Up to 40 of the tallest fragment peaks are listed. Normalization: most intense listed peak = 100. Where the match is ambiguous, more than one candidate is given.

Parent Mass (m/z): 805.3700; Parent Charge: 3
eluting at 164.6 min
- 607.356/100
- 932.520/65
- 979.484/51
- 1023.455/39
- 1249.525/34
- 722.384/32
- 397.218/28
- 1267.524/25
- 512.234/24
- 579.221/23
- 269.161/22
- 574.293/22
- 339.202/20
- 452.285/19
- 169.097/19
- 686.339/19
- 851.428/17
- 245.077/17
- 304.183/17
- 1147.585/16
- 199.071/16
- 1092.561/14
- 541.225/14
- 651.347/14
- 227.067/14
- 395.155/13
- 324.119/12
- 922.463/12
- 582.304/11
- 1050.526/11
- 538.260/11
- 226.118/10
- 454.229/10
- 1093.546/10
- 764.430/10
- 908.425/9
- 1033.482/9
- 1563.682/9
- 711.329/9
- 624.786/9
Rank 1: EDPAYLHYYDPAGAEDPLGAIH
Confidence in the match: 90%
Alternative assignments: -
Molecular formula: C110H152N26O36; Intensity explained: 68%; Precursor neutral mass: 2413.088 Da
Ion assignments: 269.161 (y2); 397.218 (y4); 607.356 (y6); 304.183 (y6^2+); 722.384 (y7); 851.428 (y8); 922.463 (y9); 979.484 (y10); 1050.526 (y11); 1147.585 (y12); 574.293 (y12^2+); 245.077 (b2); 1267.524 (b10); 1563.682 (b14); 227.067 (b2-H2O); 324.119 (b3-H2O); 395.155 (b4-H2O); 1249.525 (b10-H2O); 169.097 (internal PA); 226.118 (internal PAG); 339.202 (internal PLGA); 452.285 (internal PLGAI); 541.225 (internal PAGAED); 579.221 (internal HYYD); 582.304 (internal PAYLH)

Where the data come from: Derived from Homo sapiens. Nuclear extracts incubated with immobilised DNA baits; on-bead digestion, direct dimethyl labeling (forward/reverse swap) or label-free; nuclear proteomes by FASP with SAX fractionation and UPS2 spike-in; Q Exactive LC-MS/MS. Fragmentation type: HCD.